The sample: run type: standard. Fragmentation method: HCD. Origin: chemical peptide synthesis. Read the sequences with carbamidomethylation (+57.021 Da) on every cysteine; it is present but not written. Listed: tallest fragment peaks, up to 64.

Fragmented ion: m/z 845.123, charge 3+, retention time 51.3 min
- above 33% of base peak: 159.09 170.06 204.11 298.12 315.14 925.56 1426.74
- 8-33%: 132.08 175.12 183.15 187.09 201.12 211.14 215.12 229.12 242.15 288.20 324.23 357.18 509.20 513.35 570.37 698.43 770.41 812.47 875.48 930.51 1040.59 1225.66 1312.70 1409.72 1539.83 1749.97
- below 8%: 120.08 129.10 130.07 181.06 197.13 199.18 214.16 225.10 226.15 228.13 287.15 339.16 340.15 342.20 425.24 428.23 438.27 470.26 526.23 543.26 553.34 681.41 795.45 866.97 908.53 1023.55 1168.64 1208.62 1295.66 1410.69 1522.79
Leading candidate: WQIDLQPLLNSGQDLNQGPKLR 99%
Mods: none; Elemental formula: C112H181N33O34; Theoretical neutral mass: 2532.3449 Da; Matched intensity: 80%; Neutral mass: 2532.347 Da
Peaks accounted for: 159.09 W immonium | 175.12 y(1)+ | 183.15 PL-CO internal | 201.12 ID-CO internal | 211.14 PL internal | 214.16 QI-CO internal | 226.15 PK internal | 228.13 LN internal | 229.12 ID internal | 242.15 QI internal | 287.15 a(2)+ | 288.20 y(2)+ | 298.12 b(2)-NH3+ | 315.14 b(2)+ | 324.23 PLL internal | 342.20 IDL internal | 357.18 QID internal | 428.23 b(3)+ | 438.27 PLLN internal | 470.26 QIDL internal | 513.35 y(4)+ | 526.23 b(4)-NH3+ | 543.26 b(4)+ | 553.34 y(5)-NH3+ | 570.37 y(5)+ | 681.41 y(6)-NH3+ | 698.43 y(6)+ | 770.41 y(14)++ | 795.45 y(7)-NH3+ | 812.47 y(7)+ | 866.97 y(16)-NH3++ | 875.48 y(16)++ | 908.53 y(8)-NH3+ | 925.56 y(8)+ | 930.51 y(17)-H2O++ | 1023.55 y(9)-NH3+ | 1040.59 y(9)+ | 1168.64 y(10)+ | 1225.66 y(11)+ | 1295.66 y(12)-NH3+ | 1312.70 y(12)+ | 1409.72 y(13)-NH3+ | 1426.74 y(13)+ | 1522.79 y(14)-NH3+ | 1539.83 y(14)+ | 1749.97 y(16)+